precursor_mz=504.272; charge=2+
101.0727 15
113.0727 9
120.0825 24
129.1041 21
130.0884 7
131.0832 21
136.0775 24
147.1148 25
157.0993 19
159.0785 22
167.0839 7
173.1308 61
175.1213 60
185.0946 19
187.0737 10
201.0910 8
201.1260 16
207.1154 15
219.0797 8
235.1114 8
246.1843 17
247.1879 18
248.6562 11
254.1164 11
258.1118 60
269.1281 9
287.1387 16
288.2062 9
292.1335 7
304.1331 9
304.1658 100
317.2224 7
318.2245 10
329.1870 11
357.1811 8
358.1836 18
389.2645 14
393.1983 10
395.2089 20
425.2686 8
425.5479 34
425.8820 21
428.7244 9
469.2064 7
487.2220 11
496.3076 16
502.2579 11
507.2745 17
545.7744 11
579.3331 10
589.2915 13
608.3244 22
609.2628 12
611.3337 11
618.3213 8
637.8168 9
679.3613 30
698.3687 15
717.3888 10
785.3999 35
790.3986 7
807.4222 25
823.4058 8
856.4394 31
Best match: SIQATGGFAR, 0.99
Formula: C43H70N14O14
Theoretical neutral mass: 1006.5196 Da
Bond coverage: 5 of 9
Neutral mass: 1006.529 Da
Interpreted peaks:
173.1308: a2
175.1213: y1
679.3613: y7
807.4222: y8
120.0825: Imm-F
608.3244: y6
395.2089: y8-H2O++
507.2745: y5
201.1260: b2
287.1387: int(ATGG)
101.0727: Imm-Q
329.1870: b3
790.3986: y8-NH3

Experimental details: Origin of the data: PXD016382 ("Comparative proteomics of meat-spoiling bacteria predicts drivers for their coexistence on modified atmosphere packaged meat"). Experimental condition: material: bacterial cells; medium: meat simulation medium; time: exponential growth phase. Protease used: trypsin. The measurements used Q Exactive HF-X as the mass spectrometer and HCD for fragmentation.